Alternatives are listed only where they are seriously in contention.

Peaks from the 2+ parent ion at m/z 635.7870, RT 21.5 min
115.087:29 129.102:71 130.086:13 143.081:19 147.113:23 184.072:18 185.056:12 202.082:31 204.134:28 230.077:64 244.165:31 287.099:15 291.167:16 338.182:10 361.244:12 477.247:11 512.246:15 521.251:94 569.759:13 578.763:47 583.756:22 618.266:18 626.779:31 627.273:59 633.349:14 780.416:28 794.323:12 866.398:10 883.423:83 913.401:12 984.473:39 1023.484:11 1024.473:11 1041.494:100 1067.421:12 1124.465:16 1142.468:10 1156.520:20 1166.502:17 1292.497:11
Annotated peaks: 129.102 y1-H2O | 130.086 y1-NH3 | 147.113 y1 | 202.082 a2 | 204.134 y2 | 230.077 b2 | 287.099 b3 | 291.167 y3 | 477.247 y4 | 512.246 y9-H2O^2 | 521.251 y9^2 | 569.759 y10-H2O^2 | 578.763 y10^2 | 626.779 parent-H2O^2 | 627.273 parent-NH3^2 | 633.349 y5 | 780.416 y6 | 794.323 b7 | 866.398 y7-NH3 | 883.423 y7 | 984.473 y8 | 1023.484 y9-H2O | 1024.473 y9-NH3 | 1041.494 y9 | 1124.465 b10 | 1156.520 y10
Peptide matches:
- NDGTCFRWSGK | very high
Mods: none
Calculated mass: 1269.5561 Da
Precursor error: +2.7 ppm
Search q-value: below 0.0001
Stretches of unproven order: none

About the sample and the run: Source species: Akkermansia muciniphila ATCC BAA-835. Cell pellets lysed by sonication in Tris buffer, proteins reduced, alkylated and trypsin digested; peptides analysed by nanoLC-MS/MS on an nLC1000 with an Orbitrap Exploris 480. Conditions of this sample: strain: MucT (ATCC BAA-835); material: cells; medium: basal medium; treatment: vehicle control; time: 21 h. Proteolysis: trypsin. Fragmentation by HCD; spectra measured on Orbitrap Exploris 480.